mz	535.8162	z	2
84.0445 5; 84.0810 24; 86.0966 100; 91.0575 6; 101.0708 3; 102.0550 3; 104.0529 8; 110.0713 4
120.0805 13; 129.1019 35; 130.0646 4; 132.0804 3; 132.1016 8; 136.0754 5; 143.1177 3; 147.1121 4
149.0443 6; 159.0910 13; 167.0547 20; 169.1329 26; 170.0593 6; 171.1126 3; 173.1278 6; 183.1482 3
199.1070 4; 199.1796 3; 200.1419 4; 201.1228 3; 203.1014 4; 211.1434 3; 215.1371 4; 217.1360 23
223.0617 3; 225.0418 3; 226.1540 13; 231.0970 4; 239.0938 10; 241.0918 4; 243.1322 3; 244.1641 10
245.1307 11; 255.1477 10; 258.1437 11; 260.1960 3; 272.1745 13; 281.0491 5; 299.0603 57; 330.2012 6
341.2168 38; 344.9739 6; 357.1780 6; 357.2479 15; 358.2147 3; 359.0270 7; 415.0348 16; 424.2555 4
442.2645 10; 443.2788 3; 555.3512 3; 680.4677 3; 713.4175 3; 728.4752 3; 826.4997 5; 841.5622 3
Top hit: PFLENLIPK 55%; alternatively LMIENLPKL 5%
Peak assignments (top candidate):
- 147.1121: y1 +K
- 244.1641: y2 +P
- 357.2479: y3 +I
- 713.4175: y6 +ENL
- 826.4997: y7 +L
- 245.1307: b2 +PF
- 358.2147: b3 +L
- 129.1019: y1-H2O
- 226.1540: y2-H2O
- 217.1360: a2
- 341.2168: internal-NLI
- 357.1780: internal-LEN
- 84.0445: imm. E-H2O
- 84.0810: imm. K-NH3
- 86.0966: imm. L/I
- 102.0550: imm. E
- 120.0805: imm. F

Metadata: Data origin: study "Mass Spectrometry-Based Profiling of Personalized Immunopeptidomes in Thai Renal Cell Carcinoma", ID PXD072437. The biological source of the sample is Homo sapiens. Tissue pulverised and lysed; HLA class I complexes immunopurified with W6/32 antibody on Protein G; peptides eluted in 10% acetic acid; offline RP-HPLC into 11 pooled fractions; nano LC-MS/MS on Q Exactive, label-free. Sample conditions: material: kidney tumour tissue; clinical group: renal cell carcinoma; extract: HLA class I immunopeptides (W6/32 immunoprecipitation); fraction: 7. Undigested sample; no protease applied. Mass spectrometer: Q Exactive HF.